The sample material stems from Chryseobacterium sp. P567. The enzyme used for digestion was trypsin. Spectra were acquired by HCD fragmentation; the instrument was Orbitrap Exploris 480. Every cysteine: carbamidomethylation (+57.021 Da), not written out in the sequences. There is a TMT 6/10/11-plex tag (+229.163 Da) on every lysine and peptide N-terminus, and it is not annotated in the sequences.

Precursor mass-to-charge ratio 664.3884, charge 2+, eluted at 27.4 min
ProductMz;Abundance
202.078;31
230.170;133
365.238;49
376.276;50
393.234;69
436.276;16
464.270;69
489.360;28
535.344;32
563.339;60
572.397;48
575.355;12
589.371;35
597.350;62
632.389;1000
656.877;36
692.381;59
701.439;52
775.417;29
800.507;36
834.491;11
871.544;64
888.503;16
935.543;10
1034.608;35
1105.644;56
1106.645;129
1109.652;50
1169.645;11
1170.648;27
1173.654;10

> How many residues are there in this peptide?
The peptide has 7 residues.

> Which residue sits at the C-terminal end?
Lysine, K.

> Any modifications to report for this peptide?
Yes, this peptide has oxidation on M5.

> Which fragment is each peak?
376.276 y1, 489.360 y2, 935.543 y6, 393.234 b1, 464.270 b2, 563.339 b3, 692.381 b4, 572.397 y3-CH4SO, 701.439 y4-CH4SO, 800.507 y5-CH4SO, 871.544 y6-CH4SO, 775.417 b5-CH4SO, 888.503 b6-CH4SO, 365.238 a1, 436.276 a2, 535.344 a3, 632.389 prec-CH4SO++, 230.170 whole tag

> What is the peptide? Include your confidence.
YAVEM(+15.99)LK
Confidence: secure, 99%

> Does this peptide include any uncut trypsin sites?
Missed cleavages: none.

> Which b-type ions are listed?
b1, b2, b3 and b4.